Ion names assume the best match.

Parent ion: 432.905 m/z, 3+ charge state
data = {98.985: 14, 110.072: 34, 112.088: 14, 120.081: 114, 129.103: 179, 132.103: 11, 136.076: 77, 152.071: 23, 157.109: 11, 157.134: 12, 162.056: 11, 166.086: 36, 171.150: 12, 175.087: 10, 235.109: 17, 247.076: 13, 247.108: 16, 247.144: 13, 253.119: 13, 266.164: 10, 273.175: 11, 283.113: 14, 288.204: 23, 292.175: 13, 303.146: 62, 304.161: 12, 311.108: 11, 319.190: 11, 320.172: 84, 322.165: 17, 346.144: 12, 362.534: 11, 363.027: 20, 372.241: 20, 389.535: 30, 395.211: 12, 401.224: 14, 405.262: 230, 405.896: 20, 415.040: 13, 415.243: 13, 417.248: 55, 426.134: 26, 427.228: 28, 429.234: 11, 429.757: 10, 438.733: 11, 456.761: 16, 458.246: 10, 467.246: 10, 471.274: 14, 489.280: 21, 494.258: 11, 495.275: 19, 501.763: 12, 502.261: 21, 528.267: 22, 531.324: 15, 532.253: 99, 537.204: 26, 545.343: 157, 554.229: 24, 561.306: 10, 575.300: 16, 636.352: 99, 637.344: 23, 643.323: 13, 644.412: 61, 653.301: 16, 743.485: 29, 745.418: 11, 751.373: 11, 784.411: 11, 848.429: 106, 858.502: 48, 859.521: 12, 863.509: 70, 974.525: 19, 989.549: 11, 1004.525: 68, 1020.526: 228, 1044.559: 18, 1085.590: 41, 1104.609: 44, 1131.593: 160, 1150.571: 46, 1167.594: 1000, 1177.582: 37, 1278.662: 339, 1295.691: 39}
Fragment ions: y_1 +I = 132.103, y_2 +R = 288.204, y_3 +E = 417.248, y_4 +K = 545.343, y_4++ = 273.175, y_5 +V = 644.412, y_6 +V = 743.485, y_6++ = 372.241, y_7 +D = 858.502, y_7++ = 429.757, b_4 = 554.229, b_5 +V = 653.301, y_9-CH4SO = 1104.609, b_4-NH3 = 537.204, precursor-NH3+++ = 427.228, immonium R-NH3 = 112.088, immonium Y = 136.076
Rank 1: KYM[Oxidation]DVVKERI, probable, 90%
Modifications: oxidation on M3
Theoretical neutral mass: 1295.6908 Da
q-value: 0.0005
Stretches of unproven order: K1-M3

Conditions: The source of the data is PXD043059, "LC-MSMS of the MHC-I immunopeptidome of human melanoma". The sample comes from Homo sapiens. Sample conditions: extract: MHC class I immunoprecipitated peptides. Enzyme field: none; sample not digested. Instrument = orbitrap.